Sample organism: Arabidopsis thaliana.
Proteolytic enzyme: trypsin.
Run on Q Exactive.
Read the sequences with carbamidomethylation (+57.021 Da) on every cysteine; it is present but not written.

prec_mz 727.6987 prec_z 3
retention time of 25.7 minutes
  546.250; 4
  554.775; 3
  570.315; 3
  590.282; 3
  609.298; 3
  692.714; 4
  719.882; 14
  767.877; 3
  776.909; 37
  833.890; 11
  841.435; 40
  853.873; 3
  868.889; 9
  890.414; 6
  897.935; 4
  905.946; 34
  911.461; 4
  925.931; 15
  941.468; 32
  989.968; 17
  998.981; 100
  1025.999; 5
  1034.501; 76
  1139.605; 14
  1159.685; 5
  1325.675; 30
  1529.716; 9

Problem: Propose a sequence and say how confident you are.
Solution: IADAEENLGESEVREAHLAK
Estimated probability: 99%

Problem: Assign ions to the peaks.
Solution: 570.315 = y10++, 719.882 = y13++, 776.909 = y14++, 841.435 = y15++, 905.946 = y16++, 925.931 = b17++, 941.468 = y17++, 989.968 = y18-H2O++, 998.981 = y18++, 1025.999 = y19-NH3++, 1034.501 = y19++, 1139.605 = y10+, 1325.675 = y12+

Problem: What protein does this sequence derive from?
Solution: 26S proteasome non-ATPase regulatory subunit 6 homolog (RPN7, Q93Y35), residues 86 to 105.

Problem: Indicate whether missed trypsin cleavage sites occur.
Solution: 1 left uncut: after R14.

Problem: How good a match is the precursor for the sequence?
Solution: Taking 727.6976 as the calculated m/z, the error equals +1.5 ppm.

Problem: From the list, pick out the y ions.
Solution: y10, y12, y13, y14, y15, y16, y17, y18 and y19.